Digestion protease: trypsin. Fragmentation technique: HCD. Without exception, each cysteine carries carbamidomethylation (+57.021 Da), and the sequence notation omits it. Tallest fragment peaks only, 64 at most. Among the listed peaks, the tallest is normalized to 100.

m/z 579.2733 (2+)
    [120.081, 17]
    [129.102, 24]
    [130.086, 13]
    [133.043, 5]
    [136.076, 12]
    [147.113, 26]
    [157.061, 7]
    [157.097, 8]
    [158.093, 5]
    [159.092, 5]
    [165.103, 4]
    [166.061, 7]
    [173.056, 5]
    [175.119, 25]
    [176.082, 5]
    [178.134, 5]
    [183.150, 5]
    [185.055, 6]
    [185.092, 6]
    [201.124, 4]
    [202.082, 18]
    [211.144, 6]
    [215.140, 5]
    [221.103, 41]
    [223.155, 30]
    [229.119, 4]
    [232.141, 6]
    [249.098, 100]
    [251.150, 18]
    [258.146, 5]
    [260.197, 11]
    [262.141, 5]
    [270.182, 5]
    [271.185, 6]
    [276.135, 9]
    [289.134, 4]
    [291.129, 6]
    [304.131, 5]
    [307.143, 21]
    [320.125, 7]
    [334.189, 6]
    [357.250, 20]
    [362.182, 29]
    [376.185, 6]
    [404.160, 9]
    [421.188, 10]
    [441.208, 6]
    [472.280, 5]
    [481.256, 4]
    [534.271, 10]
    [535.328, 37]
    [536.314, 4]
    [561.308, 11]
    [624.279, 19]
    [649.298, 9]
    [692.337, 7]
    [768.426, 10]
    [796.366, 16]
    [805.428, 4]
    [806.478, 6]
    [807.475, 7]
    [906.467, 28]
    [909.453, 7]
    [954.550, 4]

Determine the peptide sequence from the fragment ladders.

The precursor ion (m/z 579.2733, charge 2+) has a neutral mass of 1156.532 Da.

y ions in order from the C-terminus, measured from water plus a proton (19.018):
y1 147.113: +128.095 = K
y2 307.143: +160.030 = C(+57.02)
y3 421.188: +114.045 = N
y4 534.271: +113.083 = L/I
y5 649.298: +115.027 = D
y6 796.366: +147.068 = F
y7 909.453: +113.087 = L/I
MH+ - last y ion: 248.09 = possibly M(+15.99) + T

Starting from a proton (1.007), the b series reads from the N-terminus:
b2 249.098: +248.091 = possibly M(+15.99) + T
b3 362.182: +113.084 = L/I
b5 624.279: +262.097 = possibly D + F, or M + M

These steps get as far as {248.091}LFDLNCK, leaving the gaps open. Mass does not tell L from I, so L stands for either.

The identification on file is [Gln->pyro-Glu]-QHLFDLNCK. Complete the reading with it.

[Gln->pyro-Glu]-QH weighs 248.091, for the gap of 248.091.
The whole peptide comes to 1156.534 Da, against 1156.532 measured.

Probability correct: 0.99
Fragment assignments:
imm(F) 120.081
y1-H2O 129.102
y1-NH3 130.086
imm(C(cam)) 133.043
y1 147.113
internal DL-CO 201.124
a2 221.103
internal HL-CO 223.155
internal DL 229.119
b2 249.098
internal HL 251.150
y2-H2O 289.134
b5-NH3++ 304.131
y2 307.143
a3 334.189
b3 362.182
internal LFD 376.185
y3-NH3 404.160
y3 421.188
y4 534.271
b5 624.279
y5 649.298
y6 796.366
y7 909.453